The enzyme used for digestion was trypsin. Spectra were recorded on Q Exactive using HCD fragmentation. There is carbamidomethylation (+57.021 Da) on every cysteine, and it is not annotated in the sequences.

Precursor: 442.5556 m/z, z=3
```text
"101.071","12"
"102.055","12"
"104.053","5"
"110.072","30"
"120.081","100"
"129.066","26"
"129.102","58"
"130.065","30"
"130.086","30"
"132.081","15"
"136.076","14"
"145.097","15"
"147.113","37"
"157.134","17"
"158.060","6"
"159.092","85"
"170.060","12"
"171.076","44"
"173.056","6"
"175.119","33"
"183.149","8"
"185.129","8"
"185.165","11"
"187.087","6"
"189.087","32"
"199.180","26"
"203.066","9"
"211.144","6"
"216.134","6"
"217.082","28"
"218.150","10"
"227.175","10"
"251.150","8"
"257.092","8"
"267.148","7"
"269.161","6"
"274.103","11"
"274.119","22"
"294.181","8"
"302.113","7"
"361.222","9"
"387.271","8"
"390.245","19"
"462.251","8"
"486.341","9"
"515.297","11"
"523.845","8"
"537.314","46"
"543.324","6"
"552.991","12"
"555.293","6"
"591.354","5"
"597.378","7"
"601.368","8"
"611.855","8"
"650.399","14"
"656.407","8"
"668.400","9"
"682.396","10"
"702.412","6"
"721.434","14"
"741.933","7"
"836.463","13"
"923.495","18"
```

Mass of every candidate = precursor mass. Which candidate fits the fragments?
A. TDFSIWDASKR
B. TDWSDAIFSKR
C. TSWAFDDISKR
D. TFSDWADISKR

Option B. How many b and y ions match? 4 for A, 12 for B, 3 for C and 2 for D.

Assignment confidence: 99%
Peak annotations:
* 120.08 = imm(F)
* 159.09 = imm(W)
* 175.12 = y(1)
* 189.09 = a(2)
* 217.08 = b(2)
* 269.16 = y(4)++
* 274.10 = int SDA
* 361.22 = y(6)++
* 390.25 = y(3)
* 462.25 = y(8)++
* 537.31 = y(4)
* 555.29 = y(9)++
* 650.40 = y(5)
* 721.43 = y(6)
* 836.46 = y(7)
* 923.50 = y(8)
Apparently also in the isolation window: SKPLSITDVVLR (3+, m/z 443.27): b(2) 216.13, y(3) 387.27, y(4) 486.34, y(5) 601.37, y(6) 702.41